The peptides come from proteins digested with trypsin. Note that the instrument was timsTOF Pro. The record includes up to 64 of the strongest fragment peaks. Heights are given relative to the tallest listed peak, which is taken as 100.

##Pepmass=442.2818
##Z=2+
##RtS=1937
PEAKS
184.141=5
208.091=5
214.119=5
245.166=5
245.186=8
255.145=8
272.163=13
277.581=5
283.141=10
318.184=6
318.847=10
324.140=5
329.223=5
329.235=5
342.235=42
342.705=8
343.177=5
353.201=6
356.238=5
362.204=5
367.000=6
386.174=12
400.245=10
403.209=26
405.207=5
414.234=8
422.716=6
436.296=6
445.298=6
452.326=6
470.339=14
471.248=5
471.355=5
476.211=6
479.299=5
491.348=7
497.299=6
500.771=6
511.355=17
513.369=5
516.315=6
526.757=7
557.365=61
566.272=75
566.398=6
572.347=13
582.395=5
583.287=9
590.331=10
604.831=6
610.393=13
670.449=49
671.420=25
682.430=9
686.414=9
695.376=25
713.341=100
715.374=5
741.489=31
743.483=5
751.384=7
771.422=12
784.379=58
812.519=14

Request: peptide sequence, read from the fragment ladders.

For precursor m/z 442.2818 and charge 2+: neutral mass 882.549 Da.

We read the y series from the C-terminus, starting from water plus a proton (19.018):
y2 245.186: +226.168 = possibly L/I + L/I
y3 342.235: +97.049 = P
y4 470.339: +128.104 = K
y5 557.365: +87.026 = S
y6 670.449: +113.084 = L/I
y7 741.489: +71.040 = A
y8 812.519: +71.030 = A
Remaining mass between the last y ion and MH+: 71.04 = A

b series, read from the N-terminus, starting from a proton (1.007):
b? 214.119: +213.112 = perhaps G + R, or N + V (order unknown)
b? 414.234: +200.115 = perhaps L/I + S, or T + V (order unknown)

So far the sequence reads AAALSKP[226.168], with masses in place of the unread parts. L is written for L/I.

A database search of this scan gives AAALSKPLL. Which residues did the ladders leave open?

226.168 Da is LL, whose residues add up to 226.168.
Whole peptide: calculated 882.554 Da, measured 882.549.

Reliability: high
Peaks accounted for: y5 557.365 | y6 670.449 | y3 342.235 | y7 741.489 | y4 470.339 | y8 812.519 | b5 414.234 | y2 245.186 | y4-H2O 452.326 | b3 214.119